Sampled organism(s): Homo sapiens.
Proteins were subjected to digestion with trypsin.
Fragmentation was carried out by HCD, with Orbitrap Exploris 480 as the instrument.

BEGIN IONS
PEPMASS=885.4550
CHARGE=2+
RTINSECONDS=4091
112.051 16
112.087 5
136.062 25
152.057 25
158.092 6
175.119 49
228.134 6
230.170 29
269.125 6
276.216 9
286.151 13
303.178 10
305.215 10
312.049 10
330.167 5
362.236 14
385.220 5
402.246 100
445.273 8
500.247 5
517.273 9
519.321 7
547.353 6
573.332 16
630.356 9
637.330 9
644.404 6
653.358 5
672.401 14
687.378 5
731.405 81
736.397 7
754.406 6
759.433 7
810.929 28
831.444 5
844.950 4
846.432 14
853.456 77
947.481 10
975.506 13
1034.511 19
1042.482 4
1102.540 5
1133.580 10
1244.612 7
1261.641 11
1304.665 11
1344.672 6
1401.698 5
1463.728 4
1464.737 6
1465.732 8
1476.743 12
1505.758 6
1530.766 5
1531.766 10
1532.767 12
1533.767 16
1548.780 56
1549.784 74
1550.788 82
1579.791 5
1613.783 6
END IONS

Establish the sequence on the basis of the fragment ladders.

Converting the precursor at m/z 885.4550 (2+) to neutral mass gives 1768.895 Da.

y ladder, starting at 19.018 for water plus a proton, read from the C-terminus:
y1 175.119: +156.101 = R
y2 303.178: +128.059 = Q
y3 402.246: +99.068 = V
y4 517.273: +115.027 = D
y5 630.356: +113.083 = L/I
y6 731.405: +101.049 = T
y7 846.432: +115.027 = D
y8 947.481: +101.049 = T
y9 1034.511: +87.030 = S
y10 1133.580: +99.069 = V
y11 1261.641: +128.061 = Q
Difference between MH+ and the last y ion: 508.26 = a gap that could be G + M(+15.99), after taking off the terminal +304.21

b ladder as read from the N-terminus, with a proton (1.007) as the base:
b1 362.236: +361.229 = G with the terminal +304.21
b3 637.330: +275.094 = a gap that could be M(+15.99) + Q
b4 736.397: +99.067 = V

b 362.236 plus y 1261.641 differs from the neutral mass plus two protons by 147.03 = M(+15.99)

The matched peptide reads (tmtpro)-GM(ox)QVSTDTLDVQR and has a calculated mass of 1768.895 Da. Note that the steps do not separate L from I.

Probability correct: 99%
Annotation:
402.246 y3
731.405 y6
853.456 precursor-64(2+)
175.119 y1
1034.511 y9
573.332 b3-64
846.432 y7
362.236 b1
672.401 b4-64
975.506 b7-64
286.151 y2-17
1304.665 b10-64
1261.641 y11
303.178 y2
305.215 tag ion
947.481 y8
1133.580 y10
630.356 y5
517.273 y4
637.330 b3
445.273 b2-64
759.433 b5-64
1244.612 y11-17
736.397 b4
1344.672 y12-64
158.092 y1-17
385.220 y3-17
112.087 immonium R-17
500.247 y4-17
330.167 int(DTL)